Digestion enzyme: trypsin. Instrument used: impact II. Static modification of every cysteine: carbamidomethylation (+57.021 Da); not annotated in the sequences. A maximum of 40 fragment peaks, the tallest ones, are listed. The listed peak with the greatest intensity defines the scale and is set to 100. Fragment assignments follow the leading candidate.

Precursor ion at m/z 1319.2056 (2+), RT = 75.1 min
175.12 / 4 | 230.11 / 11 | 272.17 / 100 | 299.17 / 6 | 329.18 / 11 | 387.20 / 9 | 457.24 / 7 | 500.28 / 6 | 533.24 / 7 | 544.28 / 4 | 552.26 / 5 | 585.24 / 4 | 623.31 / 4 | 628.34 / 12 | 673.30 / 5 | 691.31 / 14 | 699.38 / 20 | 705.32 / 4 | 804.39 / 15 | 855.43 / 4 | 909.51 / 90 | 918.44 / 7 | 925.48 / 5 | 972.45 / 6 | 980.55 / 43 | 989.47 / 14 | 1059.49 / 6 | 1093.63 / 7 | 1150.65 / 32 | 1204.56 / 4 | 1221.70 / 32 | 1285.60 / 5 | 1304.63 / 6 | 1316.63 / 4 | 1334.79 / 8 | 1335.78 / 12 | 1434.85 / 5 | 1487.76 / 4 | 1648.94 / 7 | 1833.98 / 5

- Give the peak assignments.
  272.17: y(2)
387.20: y(3)
500.28: y(4)
628.34: y(5)
699.38: y(6)
909.51: y(8)
980.55: y(9)
1093.63: y(10)
1150.65: y(11)
1221.70: y(12)
1334.79: y(13)
1648.94: y(16)
230.11: b(3)
329.18: b(4)
457.24: b(5)
544.28: b(6)
691.31: b(7)
804.39: b(8)
918.44: b(9)
989.47: b(10)
1204.56: b(12)
1487.76: b(15)
673.30: b(7)-H2O
972.45: b(10)-NH3
1059.49: b(11)-NH3
1285.60: b(13)-H2O

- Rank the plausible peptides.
  - SAAVQSM[+15.9949]LNASQVIAGLAPIAQLDPR (99%)

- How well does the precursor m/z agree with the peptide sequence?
  The calculated value is m/z 1319.2051, and the resulting error is +0.4 ppm.

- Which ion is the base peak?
  m/z 272.17 is identified as y(2), representing the last 2 residues (PR), charge 1+.